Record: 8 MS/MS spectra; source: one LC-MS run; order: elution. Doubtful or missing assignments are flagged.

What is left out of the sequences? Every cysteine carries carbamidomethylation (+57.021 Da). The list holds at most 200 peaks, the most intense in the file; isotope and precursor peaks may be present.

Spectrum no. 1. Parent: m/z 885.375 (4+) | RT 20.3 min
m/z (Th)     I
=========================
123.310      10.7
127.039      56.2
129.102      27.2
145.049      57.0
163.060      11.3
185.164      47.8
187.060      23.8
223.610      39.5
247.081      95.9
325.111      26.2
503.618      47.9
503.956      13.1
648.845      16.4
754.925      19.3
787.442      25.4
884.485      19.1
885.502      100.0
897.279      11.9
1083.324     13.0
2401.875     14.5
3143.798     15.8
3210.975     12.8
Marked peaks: none made
Sequence: no reliable match
Measured neutral mass: 3537.471 Da

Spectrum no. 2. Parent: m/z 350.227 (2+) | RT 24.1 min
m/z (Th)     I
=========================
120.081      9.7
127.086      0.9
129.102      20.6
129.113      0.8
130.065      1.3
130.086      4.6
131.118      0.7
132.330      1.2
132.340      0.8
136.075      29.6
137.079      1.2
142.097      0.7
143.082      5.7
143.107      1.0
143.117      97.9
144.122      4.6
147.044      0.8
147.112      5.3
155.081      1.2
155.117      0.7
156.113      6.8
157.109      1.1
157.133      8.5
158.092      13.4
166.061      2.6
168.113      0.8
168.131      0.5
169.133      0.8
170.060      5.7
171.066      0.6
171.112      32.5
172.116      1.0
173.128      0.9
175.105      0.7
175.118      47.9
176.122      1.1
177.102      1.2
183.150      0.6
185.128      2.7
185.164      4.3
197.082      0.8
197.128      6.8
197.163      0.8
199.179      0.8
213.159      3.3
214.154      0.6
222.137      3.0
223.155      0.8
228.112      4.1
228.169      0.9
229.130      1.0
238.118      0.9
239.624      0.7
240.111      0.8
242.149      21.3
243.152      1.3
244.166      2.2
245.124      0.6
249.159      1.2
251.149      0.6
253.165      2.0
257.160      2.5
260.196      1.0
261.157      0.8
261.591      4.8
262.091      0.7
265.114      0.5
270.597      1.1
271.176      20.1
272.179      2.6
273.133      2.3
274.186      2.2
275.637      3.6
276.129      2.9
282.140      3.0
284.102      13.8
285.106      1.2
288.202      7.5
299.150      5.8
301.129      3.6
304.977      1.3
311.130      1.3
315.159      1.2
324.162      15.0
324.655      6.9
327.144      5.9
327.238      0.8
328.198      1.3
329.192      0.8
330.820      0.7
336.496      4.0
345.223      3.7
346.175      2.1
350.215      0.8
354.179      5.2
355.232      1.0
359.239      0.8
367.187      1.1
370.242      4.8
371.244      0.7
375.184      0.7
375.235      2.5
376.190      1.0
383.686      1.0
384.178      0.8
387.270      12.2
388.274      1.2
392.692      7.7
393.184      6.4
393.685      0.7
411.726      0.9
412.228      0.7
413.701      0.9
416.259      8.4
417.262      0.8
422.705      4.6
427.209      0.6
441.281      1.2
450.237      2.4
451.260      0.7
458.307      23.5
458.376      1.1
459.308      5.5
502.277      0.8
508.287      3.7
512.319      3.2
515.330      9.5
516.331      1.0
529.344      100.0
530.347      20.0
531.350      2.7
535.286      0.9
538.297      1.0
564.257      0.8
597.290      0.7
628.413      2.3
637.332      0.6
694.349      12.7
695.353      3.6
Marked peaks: y1+ = 175.118, y2+ = 288.202, y3+ = 345.223, y4+ = 458.307, y5+ = 529.344, b2+ = 171.112, b3+ = 242.149, b4+ = 355.232, y1-H2O+ = 157.109, y1-NH3+ = 158.092, y2-NH3+ = 271.176, y3-NH3+ = 328.198, y4-NH3+ = 441.281, y5-NH3+ = 512.319, a2+ = 143.117, a3+ = 214.154, a4+ = 327.238, int. AA = 143.082, int. AL-CO = 157.133, int. AL = 185.128, immonium R = 129.113, a2+ iso1 = 144.122, b2+ iso1 = 172.116, y1+ iso1 = 176.122, b3+ iso1 = 243.152, y2-NH3+ iso1 = 272.179, y4+ iso1 = 459.308, y5+ iso1 = 530.347, y5+ iso2 = 531.350
Sequence: VAALGLR
How sure: medium, 65%
Could also be: none in contention
Measured neutral mass: 698.439 Da

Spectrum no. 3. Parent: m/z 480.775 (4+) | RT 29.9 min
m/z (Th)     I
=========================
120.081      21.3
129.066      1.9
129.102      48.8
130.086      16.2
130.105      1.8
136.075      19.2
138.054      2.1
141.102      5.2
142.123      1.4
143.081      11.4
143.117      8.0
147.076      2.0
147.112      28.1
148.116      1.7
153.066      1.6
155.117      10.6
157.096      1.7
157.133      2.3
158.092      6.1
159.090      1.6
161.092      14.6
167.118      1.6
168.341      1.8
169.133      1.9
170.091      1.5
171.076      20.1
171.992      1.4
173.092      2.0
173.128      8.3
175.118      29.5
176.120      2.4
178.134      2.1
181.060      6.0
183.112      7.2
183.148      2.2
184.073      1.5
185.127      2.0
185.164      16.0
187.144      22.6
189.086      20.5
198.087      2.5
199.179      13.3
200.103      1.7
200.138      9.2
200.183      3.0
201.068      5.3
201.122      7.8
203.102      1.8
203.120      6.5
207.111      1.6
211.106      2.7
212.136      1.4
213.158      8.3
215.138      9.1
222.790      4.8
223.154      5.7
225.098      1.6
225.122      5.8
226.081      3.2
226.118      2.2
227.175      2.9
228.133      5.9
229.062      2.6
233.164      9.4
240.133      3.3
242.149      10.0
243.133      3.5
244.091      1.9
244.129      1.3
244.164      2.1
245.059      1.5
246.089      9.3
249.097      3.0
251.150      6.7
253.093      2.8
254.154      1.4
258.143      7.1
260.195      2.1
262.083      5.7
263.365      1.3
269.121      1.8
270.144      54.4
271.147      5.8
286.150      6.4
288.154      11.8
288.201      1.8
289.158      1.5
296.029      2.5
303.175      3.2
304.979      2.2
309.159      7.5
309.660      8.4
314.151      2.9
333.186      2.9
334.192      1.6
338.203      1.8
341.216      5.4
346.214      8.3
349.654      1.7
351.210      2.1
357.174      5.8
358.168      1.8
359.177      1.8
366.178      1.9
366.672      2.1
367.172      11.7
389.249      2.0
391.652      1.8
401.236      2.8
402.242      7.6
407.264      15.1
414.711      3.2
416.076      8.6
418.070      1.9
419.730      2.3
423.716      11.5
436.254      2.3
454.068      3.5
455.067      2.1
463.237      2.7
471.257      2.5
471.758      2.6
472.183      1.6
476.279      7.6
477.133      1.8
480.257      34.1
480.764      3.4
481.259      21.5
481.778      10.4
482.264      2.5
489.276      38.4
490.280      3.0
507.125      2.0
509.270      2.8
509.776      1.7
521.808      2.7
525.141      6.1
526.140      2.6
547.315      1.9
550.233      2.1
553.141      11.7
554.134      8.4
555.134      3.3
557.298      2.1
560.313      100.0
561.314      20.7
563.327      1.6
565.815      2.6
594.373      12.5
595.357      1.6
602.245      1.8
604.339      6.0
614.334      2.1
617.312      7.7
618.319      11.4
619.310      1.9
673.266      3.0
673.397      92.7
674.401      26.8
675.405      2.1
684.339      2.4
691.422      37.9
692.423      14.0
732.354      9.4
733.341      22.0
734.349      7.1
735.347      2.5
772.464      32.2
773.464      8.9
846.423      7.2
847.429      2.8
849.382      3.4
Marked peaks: none made
Sequence: unidentified
Measured neutral mass: 1919.071 Da

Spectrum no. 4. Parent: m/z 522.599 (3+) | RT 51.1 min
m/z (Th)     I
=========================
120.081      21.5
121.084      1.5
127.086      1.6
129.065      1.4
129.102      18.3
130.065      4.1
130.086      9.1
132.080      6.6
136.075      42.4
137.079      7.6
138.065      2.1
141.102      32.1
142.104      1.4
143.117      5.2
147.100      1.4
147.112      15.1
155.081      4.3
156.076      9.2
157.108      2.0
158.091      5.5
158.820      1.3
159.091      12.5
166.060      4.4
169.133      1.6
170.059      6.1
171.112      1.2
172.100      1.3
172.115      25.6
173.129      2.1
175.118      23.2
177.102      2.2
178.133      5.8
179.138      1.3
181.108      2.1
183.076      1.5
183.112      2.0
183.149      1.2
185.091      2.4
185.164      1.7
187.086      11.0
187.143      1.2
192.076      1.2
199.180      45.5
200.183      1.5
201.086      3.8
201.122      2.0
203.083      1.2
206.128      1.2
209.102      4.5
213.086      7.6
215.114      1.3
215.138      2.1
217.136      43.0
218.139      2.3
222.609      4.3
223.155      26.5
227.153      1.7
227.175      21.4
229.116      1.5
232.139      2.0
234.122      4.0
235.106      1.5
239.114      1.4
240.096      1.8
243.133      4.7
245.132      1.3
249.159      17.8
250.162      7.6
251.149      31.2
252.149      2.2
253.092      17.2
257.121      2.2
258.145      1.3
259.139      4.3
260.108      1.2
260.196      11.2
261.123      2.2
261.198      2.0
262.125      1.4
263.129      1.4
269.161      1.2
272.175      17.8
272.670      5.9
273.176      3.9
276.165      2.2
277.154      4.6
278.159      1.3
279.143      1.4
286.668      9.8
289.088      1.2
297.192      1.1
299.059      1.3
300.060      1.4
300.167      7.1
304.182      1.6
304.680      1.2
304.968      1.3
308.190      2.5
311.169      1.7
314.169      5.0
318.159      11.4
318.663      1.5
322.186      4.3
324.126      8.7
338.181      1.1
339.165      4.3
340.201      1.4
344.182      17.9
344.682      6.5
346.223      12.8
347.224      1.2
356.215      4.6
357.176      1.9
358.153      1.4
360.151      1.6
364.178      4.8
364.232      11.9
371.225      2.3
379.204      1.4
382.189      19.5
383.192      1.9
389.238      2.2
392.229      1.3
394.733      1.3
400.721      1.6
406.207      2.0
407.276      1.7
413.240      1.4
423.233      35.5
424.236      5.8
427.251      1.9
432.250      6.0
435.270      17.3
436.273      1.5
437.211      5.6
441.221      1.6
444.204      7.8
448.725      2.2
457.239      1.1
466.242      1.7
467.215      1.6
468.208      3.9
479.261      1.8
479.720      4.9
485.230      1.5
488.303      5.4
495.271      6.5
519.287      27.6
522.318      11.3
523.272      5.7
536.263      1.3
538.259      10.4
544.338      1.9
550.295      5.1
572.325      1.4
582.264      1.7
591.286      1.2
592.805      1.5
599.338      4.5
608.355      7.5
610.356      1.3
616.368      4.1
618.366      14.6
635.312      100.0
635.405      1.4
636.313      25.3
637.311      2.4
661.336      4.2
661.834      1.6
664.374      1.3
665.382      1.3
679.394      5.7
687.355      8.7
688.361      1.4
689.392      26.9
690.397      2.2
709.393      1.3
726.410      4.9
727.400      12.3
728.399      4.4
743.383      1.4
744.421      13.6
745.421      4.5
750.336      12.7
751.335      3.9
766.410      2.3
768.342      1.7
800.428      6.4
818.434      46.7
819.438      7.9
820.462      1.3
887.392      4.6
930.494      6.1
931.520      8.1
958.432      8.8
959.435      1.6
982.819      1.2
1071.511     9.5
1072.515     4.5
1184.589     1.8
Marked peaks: none made
Sequence: unknown
Measured neutral mass: 1564.775 Da
Part of the spectrum fits: LLEAVSSLGR/2 at m/z 522.80, with y1+ = 175.118, b2+ = 227.175, y2+ = 232.139, b3+ = 356.215, y5+ = 519.287, y7+ = 689.392, y8+ = 818.434, y9+ = 931.520

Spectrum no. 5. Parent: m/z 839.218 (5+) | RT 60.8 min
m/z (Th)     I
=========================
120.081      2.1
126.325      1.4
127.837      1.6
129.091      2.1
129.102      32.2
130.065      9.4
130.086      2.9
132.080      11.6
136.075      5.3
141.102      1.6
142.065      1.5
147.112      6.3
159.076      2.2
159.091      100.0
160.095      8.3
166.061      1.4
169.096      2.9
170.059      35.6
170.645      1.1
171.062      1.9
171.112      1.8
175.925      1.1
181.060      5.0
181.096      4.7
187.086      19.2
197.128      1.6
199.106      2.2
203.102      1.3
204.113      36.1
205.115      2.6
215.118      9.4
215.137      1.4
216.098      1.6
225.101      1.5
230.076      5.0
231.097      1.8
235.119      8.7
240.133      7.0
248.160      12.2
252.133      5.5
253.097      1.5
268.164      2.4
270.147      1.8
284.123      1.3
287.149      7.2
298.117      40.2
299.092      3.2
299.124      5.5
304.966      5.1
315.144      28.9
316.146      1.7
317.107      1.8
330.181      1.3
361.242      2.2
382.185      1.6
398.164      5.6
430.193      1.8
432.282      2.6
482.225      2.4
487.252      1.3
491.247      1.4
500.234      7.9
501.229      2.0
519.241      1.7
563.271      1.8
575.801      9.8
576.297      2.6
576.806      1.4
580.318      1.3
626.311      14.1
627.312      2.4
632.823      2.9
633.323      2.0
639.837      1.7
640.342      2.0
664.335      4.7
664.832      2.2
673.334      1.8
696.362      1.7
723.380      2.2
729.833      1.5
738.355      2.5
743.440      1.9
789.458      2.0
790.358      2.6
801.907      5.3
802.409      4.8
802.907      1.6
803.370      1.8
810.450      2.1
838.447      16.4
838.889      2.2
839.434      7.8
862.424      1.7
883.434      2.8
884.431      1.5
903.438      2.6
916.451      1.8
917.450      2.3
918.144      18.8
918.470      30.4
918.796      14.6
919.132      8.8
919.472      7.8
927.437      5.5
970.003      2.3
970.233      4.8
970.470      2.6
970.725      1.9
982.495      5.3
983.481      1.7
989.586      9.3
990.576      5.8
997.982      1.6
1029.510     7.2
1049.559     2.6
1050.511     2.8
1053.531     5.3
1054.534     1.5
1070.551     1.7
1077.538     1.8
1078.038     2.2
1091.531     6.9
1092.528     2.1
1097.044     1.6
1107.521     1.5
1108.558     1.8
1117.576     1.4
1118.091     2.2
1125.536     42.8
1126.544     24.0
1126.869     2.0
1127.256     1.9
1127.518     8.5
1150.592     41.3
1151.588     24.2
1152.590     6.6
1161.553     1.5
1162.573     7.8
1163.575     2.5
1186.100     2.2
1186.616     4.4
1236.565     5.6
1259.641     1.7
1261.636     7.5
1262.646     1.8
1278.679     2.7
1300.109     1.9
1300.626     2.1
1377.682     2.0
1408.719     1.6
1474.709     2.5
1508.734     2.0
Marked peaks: none made
Sequence: not identified
Measured neutral mass: 4191.054 Da

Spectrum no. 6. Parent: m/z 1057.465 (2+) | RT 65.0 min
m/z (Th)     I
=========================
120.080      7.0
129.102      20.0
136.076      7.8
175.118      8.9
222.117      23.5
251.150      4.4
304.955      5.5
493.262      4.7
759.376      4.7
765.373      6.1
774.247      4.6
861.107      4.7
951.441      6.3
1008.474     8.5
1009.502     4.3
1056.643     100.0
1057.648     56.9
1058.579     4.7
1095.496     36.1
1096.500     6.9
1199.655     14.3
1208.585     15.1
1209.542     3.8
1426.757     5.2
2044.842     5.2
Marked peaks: none made
Sequence: no reliable match
Measured neutral mass: 2112.915 Da

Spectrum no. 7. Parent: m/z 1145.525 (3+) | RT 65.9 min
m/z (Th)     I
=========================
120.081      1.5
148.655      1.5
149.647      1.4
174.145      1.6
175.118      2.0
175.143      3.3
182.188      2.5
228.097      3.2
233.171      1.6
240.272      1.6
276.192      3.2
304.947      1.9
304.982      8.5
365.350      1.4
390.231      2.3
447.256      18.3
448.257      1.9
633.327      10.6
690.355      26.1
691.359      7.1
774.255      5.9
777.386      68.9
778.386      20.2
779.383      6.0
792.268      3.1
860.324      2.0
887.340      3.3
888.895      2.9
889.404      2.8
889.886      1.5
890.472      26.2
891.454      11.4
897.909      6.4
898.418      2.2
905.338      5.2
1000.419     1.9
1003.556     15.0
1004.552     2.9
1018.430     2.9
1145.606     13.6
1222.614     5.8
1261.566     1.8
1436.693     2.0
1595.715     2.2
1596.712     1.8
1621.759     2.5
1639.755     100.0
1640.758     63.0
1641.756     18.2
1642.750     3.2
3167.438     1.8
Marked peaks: none made
Sequence: unidentified
Measured neutral mass: 3433.553 Da

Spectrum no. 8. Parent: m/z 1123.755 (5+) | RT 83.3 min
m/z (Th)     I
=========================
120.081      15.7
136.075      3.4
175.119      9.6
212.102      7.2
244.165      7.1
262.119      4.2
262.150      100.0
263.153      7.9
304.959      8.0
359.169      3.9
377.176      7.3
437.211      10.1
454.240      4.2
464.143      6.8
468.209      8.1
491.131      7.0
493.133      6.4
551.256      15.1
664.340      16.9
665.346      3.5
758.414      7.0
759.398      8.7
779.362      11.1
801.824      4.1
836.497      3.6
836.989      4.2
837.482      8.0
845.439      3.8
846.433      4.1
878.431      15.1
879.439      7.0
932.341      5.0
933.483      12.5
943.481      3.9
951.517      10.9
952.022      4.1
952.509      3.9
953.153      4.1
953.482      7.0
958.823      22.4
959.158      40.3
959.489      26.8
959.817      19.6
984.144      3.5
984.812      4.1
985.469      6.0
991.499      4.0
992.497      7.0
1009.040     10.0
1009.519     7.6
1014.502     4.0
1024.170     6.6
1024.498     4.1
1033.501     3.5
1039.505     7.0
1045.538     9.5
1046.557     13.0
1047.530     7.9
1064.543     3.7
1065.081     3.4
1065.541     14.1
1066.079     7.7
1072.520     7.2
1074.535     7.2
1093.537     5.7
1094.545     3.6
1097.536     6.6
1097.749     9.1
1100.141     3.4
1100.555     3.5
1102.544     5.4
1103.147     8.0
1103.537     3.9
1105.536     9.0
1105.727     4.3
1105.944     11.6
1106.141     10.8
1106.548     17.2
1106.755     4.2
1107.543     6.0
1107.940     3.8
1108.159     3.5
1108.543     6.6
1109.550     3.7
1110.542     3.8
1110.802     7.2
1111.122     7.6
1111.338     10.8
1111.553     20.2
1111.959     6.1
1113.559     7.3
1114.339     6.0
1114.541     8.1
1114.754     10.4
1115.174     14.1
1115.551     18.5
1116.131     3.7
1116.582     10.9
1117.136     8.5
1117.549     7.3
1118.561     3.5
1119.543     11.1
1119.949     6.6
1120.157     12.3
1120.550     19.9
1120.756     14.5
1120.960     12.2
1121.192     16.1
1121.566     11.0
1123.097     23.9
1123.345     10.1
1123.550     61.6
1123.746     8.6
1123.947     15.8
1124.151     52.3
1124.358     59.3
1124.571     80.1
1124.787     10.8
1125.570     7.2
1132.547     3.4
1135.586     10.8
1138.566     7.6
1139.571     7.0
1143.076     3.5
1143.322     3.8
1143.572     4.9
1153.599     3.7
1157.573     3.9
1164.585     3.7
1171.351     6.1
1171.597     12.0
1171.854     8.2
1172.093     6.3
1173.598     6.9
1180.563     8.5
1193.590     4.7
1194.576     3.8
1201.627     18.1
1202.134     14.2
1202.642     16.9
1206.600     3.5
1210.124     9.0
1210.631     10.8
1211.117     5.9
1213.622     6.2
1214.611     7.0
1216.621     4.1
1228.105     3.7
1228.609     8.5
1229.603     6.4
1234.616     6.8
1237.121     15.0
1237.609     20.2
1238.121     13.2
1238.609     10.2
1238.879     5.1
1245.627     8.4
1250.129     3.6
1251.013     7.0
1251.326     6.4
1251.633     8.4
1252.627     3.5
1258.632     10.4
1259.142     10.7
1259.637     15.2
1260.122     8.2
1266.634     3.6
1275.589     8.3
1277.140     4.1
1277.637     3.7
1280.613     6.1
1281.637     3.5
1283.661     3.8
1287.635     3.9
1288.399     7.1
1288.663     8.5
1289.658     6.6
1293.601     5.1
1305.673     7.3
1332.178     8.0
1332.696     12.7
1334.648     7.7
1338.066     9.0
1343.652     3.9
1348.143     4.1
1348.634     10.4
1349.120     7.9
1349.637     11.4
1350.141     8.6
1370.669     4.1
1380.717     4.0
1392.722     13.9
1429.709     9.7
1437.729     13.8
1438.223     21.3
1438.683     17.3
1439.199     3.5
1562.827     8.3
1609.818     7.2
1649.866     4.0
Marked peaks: none made
Sequence: none found
Measured neutral mass: 5613.739 Da

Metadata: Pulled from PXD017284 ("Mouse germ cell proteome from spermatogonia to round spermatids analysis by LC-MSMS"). The sample under study is from Mus musculus. Lysis in urea/thiourea/SDS buffer, DTT reduction, IAM alkylation, trypsin digestion; high-pH reversed-phase fractionation into five fractions; Ultimate 3000 nanoLC with Q Exactive HF data-dependent MS/MS. Sample conditions: material: male germ cells; fraction: fraction 4. Digestion protease: trypsin. Spectra from Q Exactive HF, fragmentation method HCD.